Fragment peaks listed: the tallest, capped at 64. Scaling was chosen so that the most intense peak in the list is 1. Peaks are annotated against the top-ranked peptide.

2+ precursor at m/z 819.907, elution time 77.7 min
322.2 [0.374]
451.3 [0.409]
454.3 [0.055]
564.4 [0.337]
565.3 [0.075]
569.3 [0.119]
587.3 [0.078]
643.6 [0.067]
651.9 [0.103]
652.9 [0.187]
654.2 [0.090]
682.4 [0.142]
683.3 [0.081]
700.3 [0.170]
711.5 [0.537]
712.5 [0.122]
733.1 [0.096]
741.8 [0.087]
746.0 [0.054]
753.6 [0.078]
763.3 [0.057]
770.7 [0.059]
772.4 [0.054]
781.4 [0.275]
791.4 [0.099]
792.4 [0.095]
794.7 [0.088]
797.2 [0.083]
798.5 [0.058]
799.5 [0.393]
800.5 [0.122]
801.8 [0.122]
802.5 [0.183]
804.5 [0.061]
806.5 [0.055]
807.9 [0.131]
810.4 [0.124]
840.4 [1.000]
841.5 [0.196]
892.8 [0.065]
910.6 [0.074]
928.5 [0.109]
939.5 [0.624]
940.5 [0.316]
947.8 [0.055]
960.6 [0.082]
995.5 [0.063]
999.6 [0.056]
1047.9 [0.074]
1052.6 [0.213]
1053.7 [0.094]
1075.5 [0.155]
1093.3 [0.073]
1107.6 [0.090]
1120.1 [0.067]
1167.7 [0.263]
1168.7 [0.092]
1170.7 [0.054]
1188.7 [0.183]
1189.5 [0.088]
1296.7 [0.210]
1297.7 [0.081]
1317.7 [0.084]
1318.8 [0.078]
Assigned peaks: 322.2 -> y2, 451.3 -> y3, 564.4 -> y4, 711.5 -> y5, 840.4 -> y6, 939.5 -> y7, 1052.6 -> y8, 1167.7 -> y9, 1296.7 -> y10, 741.8 -> y12^2+, 791.4 -> y13^2+, 587.3 -> b6, 700.3 -> b7, 799.5 -> b8, 928.5 -> b9, 1075.5 -> b10, 1188.7 -> b11, 1317.7 -> b12, 454.3 -> b5-H2O, 569.3 -> b6-H2O, 682.4 -> b7-H2O, 781.4 -> b8-H2O, 910.6 -> b9-H2O, 1170.7 -> b11-H2O, 565.3 -> y4 isotope, 683.3 -> b7-H2O isotope, 712.5 -> y5 isotope, 800.5 -> b8 isotope, 841.5 -> y6 isotope, 940.5 -> y7 isotope, 1053.7 -> y8 isotope, 1168.7 -> y9 isotope, 1297.7 -> y10 isotope, 1318.8 -> b12 isotope
First choice: GVGEEDLVEFLEFR
Probability: 0.99
Modifications: none | Formula: C74H111N17O25 | Theoretical neutral mass: 1637.7937 Da | Explained intensity: 74% | Backbone bonds with an ion: 11 of 13 | Measured neutral mass: 1637.799 Da

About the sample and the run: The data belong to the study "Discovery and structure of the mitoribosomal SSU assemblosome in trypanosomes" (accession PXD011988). Source species: Trypanosoma brucei brucei TREU927. Affinity-purified small subunit assembly intermediate of the Trypanosoma brucei mitochondrial ribosome was analysed by LC-MS/MS to inventory mitoribosomal proteins and maturation factors. The inventory supported a cryo-EM structure. No comparison groups are designed. Reduction (TCEP), alkylation (iodoacetamide), Lys-C and trypsin digestion, Sep-Pak tC18 cleanup; LC-MS/MS on LTQ Orbitrap Elite, 120,000 resolution MS1, ion trap fragmentation. Conditions of this sample: strain: TREU927; material: affinity-purified mitoribosomal small subunit assembly intermediate. The sample was digested using trypsin. The instrument in this experiment was LTQ Orbitrap Elite. MS2 resolution: low (0.5 m/z tolerance).